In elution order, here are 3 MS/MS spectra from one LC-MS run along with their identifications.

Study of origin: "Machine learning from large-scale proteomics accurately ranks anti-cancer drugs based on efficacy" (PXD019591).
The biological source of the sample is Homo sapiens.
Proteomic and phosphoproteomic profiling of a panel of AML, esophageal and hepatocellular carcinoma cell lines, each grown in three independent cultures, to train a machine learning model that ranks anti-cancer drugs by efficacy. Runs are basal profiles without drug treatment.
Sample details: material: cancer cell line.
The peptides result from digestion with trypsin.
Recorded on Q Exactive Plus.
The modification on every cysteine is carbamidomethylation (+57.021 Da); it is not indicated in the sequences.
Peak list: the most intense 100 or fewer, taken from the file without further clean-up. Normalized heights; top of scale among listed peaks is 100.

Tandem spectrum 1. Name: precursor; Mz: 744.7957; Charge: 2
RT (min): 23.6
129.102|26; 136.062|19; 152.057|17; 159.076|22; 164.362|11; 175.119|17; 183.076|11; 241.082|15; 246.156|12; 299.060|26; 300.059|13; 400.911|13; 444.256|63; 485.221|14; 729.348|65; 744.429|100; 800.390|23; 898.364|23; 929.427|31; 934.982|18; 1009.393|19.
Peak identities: 175.119 y1 +R, 246.156 y2 +A, 444.256 y4 +PT, 898.364 y8, 159.076 b2 +SA, 729.348 y7-H3PO4, 800.390 y8-H3PO4, 929.427 y9-H3PO4, 1009.393 y9-H2O
Leading candidate: SASSEEASES(+79.97)PTAR - fairly confident, 90% / SASSEEAS(+79.97)ESPTAR - doubtful, 5%
Too few site-determining ions to place the modification firmly.

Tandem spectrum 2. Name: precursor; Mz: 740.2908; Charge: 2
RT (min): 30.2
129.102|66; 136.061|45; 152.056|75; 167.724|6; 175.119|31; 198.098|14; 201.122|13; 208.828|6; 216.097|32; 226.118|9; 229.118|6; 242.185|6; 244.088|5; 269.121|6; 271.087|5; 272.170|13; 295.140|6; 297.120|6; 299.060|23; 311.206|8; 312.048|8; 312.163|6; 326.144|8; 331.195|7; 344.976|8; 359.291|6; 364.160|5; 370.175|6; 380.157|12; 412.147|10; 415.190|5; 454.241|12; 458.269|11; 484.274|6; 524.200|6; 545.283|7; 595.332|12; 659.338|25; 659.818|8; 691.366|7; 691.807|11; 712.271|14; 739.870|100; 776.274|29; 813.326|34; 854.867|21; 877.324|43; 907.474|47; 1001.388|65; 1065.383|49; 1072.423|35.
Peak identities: 175.119 y1 +R, 272.170 y2 +P, 776.274 y6, 877.324 y7 +T, 1065.383 y9 +GM, 216.097 b3 +GAS, 415.190 b5 +QA, 813.326 y7-CH4SO, 1001.388 y9-CH4SO, 1072.423 y10-CH4SO, 326.144 b4-H2O
Leading candidate: GASQAGMTGY(+79.97)GM(+15.99)PR - fairly confident, 90%

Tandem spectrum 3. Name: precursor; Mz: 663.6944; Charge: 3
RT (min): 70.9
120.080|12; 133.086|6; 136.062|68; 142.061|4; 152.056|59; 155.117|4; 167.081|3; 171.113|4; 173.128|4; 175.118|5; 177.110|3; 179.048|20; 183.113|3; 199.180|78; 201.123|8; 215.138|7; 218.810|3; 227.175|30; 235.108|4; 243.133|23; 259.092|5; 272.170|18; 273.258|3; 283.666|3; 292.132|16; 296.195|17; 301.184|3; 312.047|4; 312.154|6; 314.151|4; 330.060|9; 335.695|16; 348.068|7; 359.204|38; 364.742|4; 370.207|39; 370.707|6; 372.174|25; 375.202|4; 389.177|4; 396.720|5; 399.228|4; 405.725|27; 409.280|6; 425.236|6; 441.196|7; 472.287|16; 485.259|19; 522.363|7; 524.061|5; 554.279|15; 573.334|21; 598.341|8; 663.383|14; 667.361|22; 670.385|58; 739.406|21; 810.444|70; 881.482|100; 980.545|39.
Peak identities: 175.118 y1 +R, 272.170 y2 +P, 359.204 y3 +S, 472.287 y4 +L, 573.334 y5 +T, 670.385 y6 +P, 335.695 y6(2+), 227.175 b2 +II, 598.341 b5 +IEE, 739.406 y7-H3PO4, 370.207 y7-H3PO4(2+), 810.444 y8-H3PO4, 405.725 y8-H3PO4(2+), 881.482 y9-H3PO4, 980.545 y10-H3PO4, 199.180 a2, 171.113 int(VA), 173.128 int(LS-CO), 183.113 int(LS-H2O), 201.123 int(LS), 215.138 int(TL), 243.133 int(IE), 259.092 int(EE), 372.174 int(IEE), 485.259 int(IIEE), 370.707 y7-H3PO4(2+) 13C
Leading candidate: IIIEELSLVAAS(+79.97)PTLSPR - confident, 99%